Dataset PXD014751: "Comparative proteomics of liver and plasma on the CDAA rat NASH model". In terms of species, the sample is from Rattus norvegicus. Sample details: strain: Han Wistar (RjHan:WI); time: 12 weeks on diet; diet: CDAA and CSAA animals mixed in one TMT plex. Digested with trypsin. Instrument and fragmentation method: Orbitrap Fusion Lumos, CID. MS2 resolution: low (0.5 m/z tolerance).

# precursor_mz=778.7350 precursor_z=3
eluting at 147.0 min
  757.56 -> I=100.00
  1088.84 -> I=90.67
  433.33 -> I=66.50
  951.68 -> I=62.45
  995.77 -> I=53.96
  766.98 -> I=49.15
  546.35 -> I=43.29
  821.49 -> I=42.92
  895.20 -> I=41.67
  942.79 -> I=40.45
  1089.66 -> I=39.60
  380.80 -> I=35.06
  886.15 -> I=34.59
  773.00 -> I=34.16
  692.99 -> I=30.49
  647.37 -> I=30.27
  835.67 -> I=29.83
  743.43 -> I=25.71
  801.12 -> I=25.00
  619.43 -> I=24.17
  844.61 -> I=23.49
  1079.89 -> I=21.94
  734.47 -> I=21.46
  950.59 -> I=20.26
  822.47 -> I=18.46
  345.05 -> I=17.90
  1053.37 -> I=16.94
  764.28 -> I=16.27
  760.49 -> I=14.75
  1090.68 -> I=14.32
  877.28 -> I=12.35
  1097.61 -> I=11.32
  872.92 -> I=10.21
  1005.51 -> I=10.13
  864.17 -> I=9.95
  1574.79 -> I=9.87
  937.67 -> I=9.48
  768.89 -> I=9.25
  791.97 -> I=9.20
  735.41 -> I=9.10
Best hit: (tmt)-DSGRDYVSQFESSTLGK(tmt) (confidence 0.99)
Modified residues: a TMT 6/10/11-plex tag on the N-terminus and a TMT 6/10/11-plex tag on K17; Molecular formula: C95[13C]8H162N24[15N]2O35; Precursor mass error: -3.1 ppm; Share of listed intensity explained: 71%; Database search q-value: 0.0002; Protein: Apolipoprotein A-I (Apoa1, P04639); Location: 47-63; Protein's organism: Rattus norvegicus; Measured neutral mass: 2333.183 Da
Assigned peaks:
345.05	b1
380.80	b5++
433.33	y2
546.35	y3
619.43	b9++
647.37	y4
692.99	b10++
734.47	y5
735.41	y5 M+1
743.43	b5-NH3
757.56	b11++
760.49	b5
773.00	precursor-H2O+++
791.97	b12-H2O++
801.12	b12++
821.49	y6
822.47	y6 M+1
835.67	b13-H2O++
844.61	b13++
886.15	b14-H2O++
895.20	b14++
950.59	y7
951.68	b15++
995.77	y16++
1005.51	b7-NH3
1097.61	y8
1574.79	y12